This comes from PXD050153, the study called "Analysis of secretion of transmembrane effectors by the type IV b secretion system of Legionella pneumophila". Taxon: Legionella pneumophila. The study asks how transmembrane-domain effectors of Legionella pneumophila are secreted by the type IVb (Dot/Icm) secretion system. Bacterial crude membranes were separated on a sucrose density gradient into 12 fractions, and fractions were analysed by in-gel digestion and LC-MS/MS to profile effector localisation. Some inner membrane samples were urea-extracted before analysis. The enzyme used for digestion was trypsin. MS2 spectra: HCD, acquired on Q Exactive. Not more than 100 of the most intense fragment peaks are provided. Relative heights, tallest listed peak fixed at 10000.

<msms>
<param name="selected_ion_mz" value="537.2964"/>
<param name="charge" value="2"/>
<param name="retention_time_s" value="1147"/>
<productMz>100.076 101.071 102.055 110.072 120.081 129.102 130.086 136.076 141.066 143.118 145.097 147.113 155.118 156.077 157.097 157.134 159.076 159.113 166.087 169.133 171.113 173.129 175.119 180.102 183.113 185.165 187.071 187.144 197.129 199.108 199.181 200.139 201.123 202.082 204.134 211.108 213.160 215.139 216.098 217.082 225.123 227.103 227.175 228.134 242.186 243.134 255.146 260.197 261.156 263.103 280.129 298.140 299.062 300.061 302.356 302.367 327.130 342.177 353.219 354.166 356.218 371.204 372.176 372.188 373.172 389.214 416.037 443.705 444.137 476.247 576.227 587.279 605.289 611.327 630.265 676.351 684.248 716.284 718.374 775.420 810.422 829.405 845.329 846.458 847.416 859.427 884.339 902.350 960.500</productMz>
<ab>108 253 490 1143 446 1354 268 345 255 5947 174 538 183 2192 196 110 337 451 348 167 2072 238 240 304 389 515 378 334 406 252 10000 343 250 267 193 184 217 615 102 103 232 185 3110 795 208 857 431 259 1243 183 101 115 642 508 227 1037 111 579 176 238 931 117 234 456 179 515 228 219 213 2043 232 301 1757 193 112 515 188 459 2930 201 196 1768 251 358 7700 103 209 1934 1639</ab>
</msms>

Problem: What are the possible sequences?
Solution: IIELESQGGK
Match confidence: 99%

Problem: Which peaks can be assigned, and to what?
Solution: 101.071 imm(Q); 102.055 imm(E); 129.102 y1-H2O; 130.086 y1-NH3; 147.113 y1; 199.181 a2; 204.134 y2; 215.139 internal-IE-CO; 216.098 internal-SQ; 217.082 internal-ES; 225.123 internal-IE-H2O; 227.175 b2; 243.134 internal-IE; 261.156 y3; 354.166 internal-ELE-H2O; 356.218 b3; 371.204 y4-H2O; 372.176 internal-ELE; 372.188 y4-NH3; 389.214 y4; 476.247 y5; 587.279 y6-H2O; 605.289 y6; 718.374 y7; 829.405 y8-H2O; 847.416 y8; 960.500 y9

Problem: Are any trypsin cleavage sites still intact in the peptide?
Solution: No.

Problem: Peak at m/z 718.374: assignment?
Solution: Ion y7 is the peak at m/z 718.374: the last 7 residues (LESQGGK), charge 1+.

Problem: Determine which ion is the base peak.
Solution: m/z 199.181 is due to a2, that is, the first 2 residues (II), charge 1+, minus CO.